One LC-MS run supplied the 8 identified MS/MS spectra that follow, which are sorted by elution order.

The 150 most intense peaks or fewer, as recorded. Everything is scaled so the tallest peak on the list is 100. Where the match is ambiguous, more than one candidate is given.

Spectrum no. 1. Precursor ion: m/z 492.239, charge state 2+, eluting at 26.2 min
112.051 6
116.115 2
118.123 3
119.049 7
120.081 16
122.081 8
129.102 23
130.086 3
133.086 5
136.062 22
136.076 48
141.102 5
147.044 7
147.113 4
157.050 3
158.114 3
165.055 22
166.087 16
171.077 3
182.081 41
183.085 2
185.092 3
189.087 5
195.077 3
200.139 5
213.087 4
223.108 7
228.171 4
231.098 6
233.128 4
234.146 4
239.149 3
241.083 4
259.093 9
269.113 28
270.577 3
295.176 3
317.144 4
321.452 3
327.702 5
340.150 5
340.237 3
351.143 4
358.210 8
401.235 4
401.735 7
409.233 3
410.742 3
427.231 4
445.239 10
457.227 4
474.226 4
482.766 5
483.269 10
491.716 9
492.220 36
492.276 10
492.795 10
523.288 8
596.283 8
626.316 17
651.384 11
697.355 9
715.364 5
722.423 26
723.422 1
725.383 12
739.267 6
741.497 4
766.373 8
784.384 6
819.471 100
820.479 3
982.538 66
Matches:
* EEVKSAASY (0.99)
Interpreted peaks: imm(Y) = 136.076, y1 = 182.081, y1 M+1 = 183.085, a2 = 231.098, b2-H2O = 241.083, b2 = 259.093, y2 = 269.113, int. SAAS = 317.144, y3 = 340.150, int. KSAA = 358.210, y6 = 626.316, b7-H2O = 697.355, b7 = 715.364, y7 = 725.383, b8-H2O = 784.384

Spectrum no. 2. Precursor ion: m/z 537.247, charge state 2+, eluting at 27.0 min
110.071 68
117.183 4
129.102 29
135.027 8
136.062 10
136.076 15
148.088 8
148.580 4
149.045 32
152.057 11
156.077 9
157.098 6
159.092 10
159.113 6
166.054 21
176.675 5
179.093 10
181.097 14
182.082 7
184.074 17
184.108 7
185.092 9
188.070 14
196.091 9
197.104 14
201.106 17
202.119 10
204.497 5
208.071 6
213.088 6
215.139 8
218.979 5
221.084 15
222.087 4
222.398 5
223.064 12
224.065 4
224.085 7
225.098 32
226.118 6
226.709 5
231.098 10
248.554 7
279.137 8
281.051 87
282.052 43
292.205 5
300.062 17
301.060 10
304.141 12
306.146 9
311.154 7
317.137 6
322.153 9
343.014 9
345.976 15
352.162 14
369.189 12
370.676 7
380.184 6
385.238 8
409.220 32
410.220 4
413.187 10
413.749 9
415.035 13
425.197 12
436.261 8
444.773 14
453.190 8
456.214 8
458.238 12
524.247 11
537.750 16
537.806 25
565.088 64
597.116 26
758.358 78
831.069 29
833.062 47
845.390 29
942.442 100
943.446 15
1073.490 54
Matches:
* MPSHPDRAY (0.99)
Interpreted peaks: imm(H) = 110.071, imm(Y) = 136.076, y1 = 182.082, a2 = 201.106, int. PSH-H2O = 304.141, y5^2 = 311.154, int. PSH = 322.153, int. PDR = 369.189, y6-H2O^2 = 370.676, y3 = 409.220, y3 M+1 = 410.220, a4 = 425.197, b4 = 453.190, y4 = 524.247, y6 = 758.358, y7 = 845.390, y8 = 942.442, y8 M+1 = 943.446, p = 1073.490

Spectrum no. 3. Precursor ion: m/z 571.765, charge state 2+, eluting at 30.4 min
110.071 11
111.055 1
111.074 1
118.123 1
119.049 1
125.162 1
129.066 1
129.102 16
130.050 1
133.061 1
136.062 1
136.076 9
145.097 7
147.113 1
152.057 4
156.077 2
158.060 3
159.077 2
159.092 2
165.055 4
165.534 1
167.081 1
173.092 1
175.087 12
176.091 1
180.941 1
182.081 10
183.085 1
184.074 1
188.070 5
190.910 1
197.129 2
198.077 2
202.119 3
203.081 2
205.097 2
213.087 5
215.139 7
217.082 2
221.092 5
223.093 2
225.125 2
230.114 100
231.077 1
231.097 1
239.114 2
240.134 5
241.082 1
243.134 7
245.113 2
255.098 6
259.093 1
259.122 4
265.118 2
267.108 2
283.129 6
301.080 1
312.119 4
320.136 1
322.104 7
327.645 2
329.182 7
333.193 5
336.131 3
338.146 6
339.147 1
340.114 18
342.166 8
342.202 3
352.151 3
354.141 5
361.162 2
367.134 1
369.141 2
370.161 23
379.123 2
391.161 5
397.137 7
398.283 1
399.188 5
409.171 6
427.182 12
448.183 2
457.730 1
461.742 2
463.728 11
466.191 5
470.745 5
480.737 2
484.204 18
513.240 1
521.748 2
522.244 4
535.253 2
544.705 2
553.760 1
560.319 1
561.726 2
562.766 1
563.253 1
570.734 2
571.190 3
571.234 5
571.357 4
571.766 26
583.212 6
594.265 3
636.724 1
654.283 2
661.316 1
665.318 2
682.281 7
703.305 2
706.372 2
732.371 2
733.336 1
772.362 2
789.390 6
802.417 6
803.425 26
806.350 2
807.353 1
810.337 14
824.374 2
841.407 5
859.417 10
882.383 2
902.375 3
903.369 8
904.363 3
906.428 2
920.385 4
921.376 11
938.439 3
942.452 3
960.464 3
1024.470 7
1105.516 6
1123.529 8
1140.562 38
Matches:
* SEHGGDVQKW (0.90)
Interpreted peaks: imm(H) = 110.071, imm(H) M+1 = 111.074, imm(W) = 159.092, y1 = 205.097, b2 = 217.082, y2 = 333.193, b3-H2O = 336.131, b3 = 354.141, y8^2 = 463.728, y4 = 560.319, p-H2O^2 = 562.766, p-NH3^2 = 563.253, p^2 = 571.766, b6 = 583.212, a7 = 654.283, b7 = 682.281, y6 = 732.371, y7-NH3 = 772.362, y7 = 789.390, b8 = 810.337, b9 = 938.439

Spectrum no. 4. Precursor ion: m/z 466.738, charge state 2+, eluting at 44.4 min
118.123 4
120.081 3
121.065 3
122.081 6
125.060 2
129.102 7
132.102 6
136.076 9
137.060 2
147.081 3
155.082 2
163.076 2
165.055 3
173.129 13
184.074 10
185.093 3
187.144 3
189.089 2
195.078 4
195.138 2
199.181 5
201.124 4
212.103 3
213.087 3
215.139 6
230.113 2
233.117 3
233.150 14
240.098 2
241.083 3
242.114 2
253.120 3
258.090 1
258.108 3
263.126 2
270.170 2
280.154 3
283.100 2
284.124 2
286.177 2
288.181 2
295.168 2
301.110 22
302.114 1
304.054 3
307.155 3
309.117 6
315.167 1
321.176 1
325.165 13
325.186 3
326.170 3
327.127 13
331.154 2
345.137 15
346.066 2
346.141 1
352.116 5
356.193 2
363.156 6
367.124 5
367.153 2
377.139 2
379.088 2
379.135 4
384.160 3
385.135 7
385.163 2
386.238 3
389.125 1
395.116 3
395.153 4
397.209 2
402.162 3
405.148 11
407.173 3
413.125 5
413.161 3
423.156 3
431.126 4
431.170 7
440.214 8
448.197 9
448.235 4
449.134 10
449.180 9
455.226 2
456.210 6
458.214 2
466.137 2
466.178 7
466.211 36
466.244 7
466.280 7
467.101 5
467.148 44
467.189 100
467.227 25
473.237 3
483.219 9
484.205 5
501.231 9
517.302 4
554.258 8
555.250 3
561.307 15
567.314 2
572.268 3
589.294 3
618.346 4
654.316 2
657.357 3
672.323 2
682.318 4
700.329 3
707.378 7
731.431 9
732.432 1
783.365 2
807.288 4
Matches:
* QESGVAQTL (0.99)
Interpreted peaks: y1 = 132.102, y2-H2O = 215.139, a2 = 230.113, y2 = 233.150, b2-H2O = 240.098, b2-NH3 = 241.083, b2 = 258.108, int. SGVA = 315.167, b3-H2O = 327.127, b3 = 345.137, b3 M+1 = 346.141, int. GVAQ = 356.193, b4-NH3 = 385.135, b4 = 402.162, a5 = 473.237, b5-H2O = 483.219, b5-NH3 = 484.205, b5 = 501.231, b6-H2O = 554.258, b6 = 572.268, y7-H2O = 657.357, b7-H2O = 682.318, b7 = 700.329, b8-H2O = 783.365

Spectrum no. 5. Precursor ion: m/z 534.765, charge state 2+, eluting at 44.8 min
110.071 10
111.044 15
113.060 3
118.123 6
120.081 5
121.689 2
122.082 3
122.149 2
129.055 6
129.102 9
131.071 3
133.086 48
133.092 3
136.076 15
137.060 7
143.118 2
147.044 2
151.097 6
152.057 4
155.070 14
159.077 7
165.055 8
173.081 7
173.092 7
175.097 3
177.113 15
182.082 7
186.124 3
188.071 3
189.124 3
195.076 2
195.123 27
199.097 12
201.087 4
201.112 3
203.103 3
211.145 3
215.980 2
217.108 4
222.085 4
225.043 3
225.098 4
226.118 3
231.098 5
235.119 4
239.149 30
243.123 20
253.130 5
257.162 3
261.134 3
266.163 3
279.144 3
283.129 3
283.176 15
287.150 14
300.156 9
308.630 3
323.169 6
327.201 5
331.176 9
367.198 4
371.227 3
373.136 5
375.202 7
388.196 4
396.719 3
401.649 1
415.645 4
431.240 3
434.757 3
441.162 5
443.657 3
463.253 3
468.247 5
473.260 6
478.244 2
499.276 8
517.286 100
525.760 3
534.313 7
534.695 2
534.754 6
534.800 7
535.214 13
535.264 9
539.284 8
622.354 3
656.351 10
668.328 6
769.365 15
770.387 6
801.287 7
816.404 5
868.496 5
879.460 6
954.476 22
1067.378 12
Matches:
* DAITEAGKTY (0.90)
Interpreted peaks: imm(Y) = 136.076, a2 = 159.077, y1 = 182.082, y2 = 283.129, b3 = 300.156, y4 = 468.247, p-H2O^2 = 525.760, y5 = 539.284, y6 = 668.328

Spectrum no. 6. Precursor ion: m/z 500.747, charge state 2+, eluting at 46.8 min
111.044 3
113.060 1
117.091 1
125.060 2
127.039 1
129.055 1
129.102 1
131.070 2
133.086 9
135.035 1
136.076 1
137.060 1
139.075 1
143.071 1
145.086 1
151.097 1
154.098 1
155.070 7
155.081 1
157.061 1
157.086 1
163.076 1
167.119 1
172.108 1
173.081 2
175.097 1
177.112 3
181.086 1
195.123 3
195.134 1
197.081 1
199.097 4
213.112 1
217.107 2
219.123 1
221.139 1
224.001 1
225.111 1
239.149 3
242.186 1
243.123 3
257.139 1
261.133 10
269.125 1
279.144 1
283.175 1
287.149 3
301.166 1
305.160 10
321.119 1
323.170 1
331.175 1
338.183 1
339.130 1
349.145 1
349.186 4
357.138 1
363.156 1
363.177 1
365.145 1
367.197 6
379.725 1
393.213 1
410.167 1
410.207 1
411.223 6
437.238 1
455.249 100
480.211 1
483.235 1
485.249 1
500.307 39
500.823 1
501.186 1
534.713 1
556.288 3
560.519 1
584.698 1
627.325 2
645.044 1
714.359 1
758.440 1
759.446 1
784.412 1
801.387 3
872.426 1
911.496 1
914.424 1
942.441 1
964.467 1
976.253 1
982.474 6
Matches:
* QASSAAFRY (0.90)
Interpreted peaks: imm(Y) = 136.076, a2 = 172.108, b3-H2O = 269.125, y2 = 338.183, b4-NH3 = 357.138, b8^2 = 410.207, y3 = 485.249, y4 = 556.288, y5 = 627.325, y6 = 714.359, y7 = 801.387, y8 = 872.426

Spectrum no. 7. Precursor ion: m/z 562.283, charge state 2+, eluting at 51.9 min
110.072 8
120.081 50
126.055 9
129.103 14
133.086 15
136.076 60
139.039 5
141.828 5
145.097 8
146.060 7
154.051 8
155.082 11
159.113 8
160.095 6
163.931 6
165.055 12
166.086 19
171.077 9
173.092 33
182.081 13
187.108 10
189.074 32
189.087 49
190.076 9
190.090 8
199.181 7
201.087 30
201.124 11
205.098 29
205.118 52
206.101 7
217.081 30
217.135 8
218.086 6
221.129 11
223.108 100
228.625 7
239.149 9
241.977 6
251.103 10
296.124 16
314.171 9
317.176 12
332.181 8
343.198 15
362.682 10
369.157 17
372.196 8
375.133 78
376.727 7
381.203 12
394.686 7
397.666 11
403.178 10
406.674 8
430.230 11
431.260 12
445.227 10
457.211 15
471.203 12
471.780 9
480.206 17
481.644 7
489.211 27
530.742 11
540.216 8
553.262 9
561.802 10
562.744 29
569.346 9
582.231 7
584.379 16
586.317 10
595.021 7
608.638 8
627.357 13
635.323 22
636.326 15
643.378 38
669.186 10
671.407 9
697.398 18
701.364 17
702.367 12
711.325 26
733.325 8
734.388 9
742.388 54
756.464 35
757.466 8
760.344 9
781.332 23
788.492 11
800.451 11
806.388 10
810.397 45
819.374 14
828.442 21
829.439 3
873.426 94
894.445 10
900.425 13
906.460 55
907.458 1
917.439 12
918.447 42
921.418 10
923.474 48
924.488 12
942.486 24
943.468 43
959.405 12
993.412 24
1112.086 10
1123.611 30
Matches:
* AEIVRQMNY (0.99)
Interpreted peaks: imm(Y) = 136.076, a2 = 173.092, y1 = 182.081, b2 = 201.087, y2 = 296.124, b3 = 314.171, b5 = 569.346, b6 = 697.398, y5 = 711.325, y6 = 810.397, b7 = 828.442, b7 M+1 = 829.439, y7-NH3 = 906.460, y7-NH3 M+1 = 907.458, y7 = 923.474, b8 = 942.486

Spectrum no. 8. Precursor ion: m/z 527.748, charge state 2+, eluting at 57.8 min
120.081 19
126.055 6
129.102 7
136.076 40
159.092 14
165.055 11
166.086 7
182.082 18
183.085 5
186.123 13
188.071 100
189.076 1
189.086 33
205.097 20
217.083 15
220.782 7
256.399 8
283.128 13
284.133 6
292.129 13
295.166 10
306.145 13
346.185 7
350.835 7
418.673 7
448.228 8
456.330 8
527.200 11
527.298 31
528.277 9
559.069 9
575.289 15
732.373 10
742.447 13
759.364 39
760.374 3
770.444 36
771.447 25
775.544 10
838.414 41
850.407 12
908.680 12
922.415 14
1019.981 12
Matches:
* SEMKVSSTW (0.99)
Interpreted peaks: imm(W) = 159.092, a2 = 189.086, y1 = 205.097, b2 = 217.083, y2 = 306.145, b5 = 575.289, y7 = 838.414, b8 = 850.407

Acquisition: Origin (species): Homo sapiens. Conditions of this sample: material: primary tumor tissue (sigmoid colon); clinical group: colon adenocarcinoma; extract: HLA class I peptides (W6/32 immunoprecipitation). Protease: none. What were the spectra measured on? Orbitrap Ascend.